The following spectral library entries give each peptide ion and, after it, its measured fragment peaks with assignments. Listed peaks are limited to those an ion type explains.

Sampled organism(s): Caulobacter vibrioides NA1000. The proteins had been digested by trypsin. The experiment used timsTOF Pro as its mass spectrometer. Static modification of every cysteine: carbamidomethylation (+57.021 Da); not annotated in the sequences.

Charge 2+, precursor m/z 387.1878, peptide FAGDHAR
209.104|7.1[HA internal]  246.154|24.4[y2+]  249.625|9.7[y4++]  383.215|98.5[y3+]  538.238|11.0[y5-NH3+]  555.263|42.7[y5+]  608.292|11.6[y6-H2O+]  609.271|8.7[y6-NH3+]  626.296|100.0[y6+]
Assignment confidence: 0.99

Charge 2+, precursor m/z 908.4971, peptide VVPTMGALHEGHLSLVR
298.178|1.5[VPT internal]  312.136|2.5[PTM-H2O internal]  330.149|2.2[PTM internal]  474.300|6.1[y4+]  585.314|1.8[b6+]  587.392|2.6[y5+]  710.386|3.1[y13++]  769.424|2.6[b8+]  800.926|1.7[y15-NH3++]  858.977|3.0[y16++]
906.476|1.6[b9+]  1047.572|3.5[y9+]  1160.634|2.2[y10+]  1617.853|69.9[y15+]  1815.990|100.0[prec+]
Assignment confidence: 0.99

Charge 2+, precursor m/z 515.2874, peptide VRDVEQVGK
303.201|20.1[y3+]  413.722|5.8[b7++]  414.240|5.3[y4-NH3+]  470.275|12.8[b4+]  506.765|16.6[prec-NH3++]  560.308|8.1[y5+]  581.312|6.6[b5-H2O+]  599.314|50.1[b5+]  699.374|6.5[a6+]  727.372|100.0[b6+]
798.449|47.6[a7+]  826.436|9.1[b7+]  855.469|16.2[a8+]  883.453|14.6[b8+]
Assignment confidence: 0.95

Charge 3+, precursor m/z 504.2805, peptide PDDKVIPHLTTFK
395.226|72.5[y3+]  422.238|78.4[y7++]  496.275|94.4[y4+]  508.291|24.5[b9++]  537.265|27.2[b5-H2O+]  558.806|25.4[b10++]  591.352|23.1[y5-H2O+]  600.328|24.0[b11-H2O++]  609.342|74.0[b11++]  609.361|68.9[y5+]
668.355|37.0[b6+]  707.387|54.7[y12++]  746.420|66.6[y6+]  843.472|80.2[y7+]  902.469|100.0[b8+]  956.560|32.8[y8+]
Assignment confidence: 0.99